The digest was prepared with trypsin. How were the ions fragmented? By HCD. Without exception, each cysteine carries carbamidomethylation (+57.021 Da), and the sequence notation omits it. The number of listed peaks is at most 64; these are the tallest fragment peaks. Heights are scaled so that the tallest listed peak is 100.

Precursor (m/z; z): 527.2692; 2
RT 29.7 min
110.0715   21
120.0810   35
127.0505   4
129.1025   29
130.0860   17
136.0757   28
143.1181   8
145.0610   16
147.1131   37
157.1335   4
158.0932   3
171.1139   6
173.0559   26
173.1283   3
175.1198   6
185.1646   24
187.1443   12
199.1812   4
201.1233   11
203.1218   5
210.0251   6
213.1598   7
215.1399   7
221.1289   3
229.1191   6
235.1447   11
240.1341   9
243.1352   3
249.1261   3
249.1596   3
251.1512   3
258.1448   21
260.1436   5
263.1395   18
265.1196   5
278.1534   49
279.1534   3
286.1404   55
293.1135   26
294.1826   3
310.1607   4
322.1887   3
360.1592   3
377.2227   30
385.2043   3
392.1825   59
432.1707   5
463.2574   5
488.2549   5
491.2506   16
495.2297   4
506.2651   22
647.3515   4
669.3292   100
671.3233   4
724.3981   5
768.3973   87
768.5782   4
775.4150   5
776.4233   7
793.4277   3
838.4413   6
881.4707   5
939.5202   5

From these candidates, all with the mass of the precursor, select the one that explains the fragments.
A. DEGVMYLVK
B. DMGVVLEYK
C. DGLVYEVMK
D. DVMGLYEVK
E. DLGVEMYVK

Answer: C, DGLVYEVMK. How many b and y ions match? 1 for A, 1 for B, 9 for C, 1 for D and 6 for E.

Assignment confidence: 99%
Ions assigned:
y1: 147.1131
y2: 278.1534
y3: 377.2227
y4: 506.2651
y5: 669.3292
y6: 768.3973
b2: 173.0559
b3: 286.1404
b4: 385.2043
y1-H2O: 129.1025
y1-NH3: 130.0860
y2-H2O: 260.1436
y4-H2O: 488.2549
a2: 145.0610
a3: 258.1448
internal GL-CO: 143.1181
internal GL: 171.1139
internal LV-CO: 185.1646
internal EV-CO: 201.1233
internal LV: 213.1598
internal EV: 229.1191
internal VY-CO: 235.1447
internal VY: 263.1395
internal YE-CO: 265.1196
internal YE: 293.1135
internal EVM: 360.1592
internal VYE: 392.1825
internal VYEV: 491.2506
imm. Y: 136.0757